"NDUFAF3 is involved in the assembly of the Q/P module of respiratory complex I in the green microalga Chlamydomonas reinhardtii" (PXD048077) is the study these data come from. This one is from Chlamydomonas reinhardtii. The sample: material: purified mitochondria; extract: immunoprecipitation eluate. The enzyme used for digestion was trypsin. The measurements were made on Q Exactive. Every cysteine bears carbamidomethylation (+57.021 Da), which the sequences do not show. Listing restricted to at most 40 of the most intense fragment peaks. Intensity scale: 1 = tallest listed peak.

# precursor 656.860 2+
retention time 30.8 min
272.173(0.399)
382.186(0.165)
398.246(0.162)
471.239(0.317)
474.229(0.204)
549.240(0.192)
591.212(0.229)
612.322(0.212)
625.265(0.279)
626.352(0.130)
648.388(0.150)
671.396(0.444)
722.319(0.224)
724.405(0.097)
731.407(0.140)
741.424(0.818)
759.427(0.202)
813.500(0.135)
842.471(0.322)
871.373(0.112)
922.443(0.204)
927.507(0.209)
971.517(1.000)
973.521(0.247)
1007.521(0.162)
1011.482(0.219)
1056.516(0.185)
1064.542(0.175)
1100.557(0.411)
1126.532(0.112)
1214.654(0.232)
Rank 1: VLEETPNLEIR [90%]
PTMs: none | Elemental formula: C57H97N15O20 | Calculated mass: 1311.7034 Da | Bonds covered: 4 of 10 | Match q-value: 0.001 | Source protein: tRNA uridine 5-carboxymethylaminomethyl modification enzyme C-terminal subdomain domain-containing protein (CHLRE_10g428678v5, A0A2K3D9P2) | Location: 198-208
Peak assignments:
471.239	b4
741.424	y6
842.471	y7
971.517	y8
1100.557	y9